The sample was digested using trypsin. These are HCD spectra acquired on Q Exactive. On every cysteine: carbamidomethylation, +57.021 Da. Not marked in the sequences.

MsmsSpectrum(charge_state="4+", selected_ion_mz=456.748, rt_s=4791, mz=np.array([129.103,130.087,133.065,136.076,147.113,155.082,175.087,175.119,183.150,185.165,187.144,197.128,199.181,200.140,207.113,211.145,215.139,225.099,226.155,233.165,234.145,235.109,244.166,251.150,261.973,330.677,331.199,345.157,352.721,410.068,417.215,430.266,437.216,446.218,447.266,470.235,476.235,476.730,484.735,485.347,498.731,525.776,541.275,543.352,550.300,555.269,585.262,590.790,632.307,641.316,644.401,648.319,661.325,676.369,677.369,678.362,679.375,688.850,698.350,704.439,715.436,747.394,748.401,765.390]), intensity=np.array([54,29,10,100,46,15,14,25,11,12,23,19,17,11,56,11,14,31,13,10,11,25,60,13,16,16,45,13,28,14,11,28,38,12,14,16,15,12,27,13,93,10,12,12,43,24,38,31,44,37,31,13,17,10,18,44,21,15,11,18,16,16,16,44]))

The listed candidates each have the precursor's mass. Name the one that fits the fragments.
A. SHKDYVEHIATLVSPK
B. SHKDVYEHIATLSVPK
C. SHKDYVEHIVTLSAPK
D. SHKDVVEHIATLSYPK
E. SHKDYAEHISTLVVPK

A; SHKDYVEHIATLVSPK. Matched b and y ions: 13 for A, 11 for B, 7 for C, 3 for D and 3 for E.

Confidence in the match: almost certain
Peak identities: 129.10 -> y1-H2O; 130.09 -> y1-NH3; 136.08 -> imm. Y; 147.11 -> y1; 187.14 -> TL-CO internal; 197.13 -> TL-H2O internal; 215.14 -> TL internal; 225.10 -> b2; 226.16 -> y2-H2O; 244.17 -> y2; 251.15 -> HI internal; 331.20 -> y3; 430.27 -> y4; 498.73 -> b8++; 543.35 -> y5; 555.27 -> b9++; 590.79 -> b10++; 632.31 -> b11-H2O++; 641.32 -> b11++; 644.40 -> y6; 688.85 -> b12-H2O++; 715.44 -> y7; 747.39 -> b13++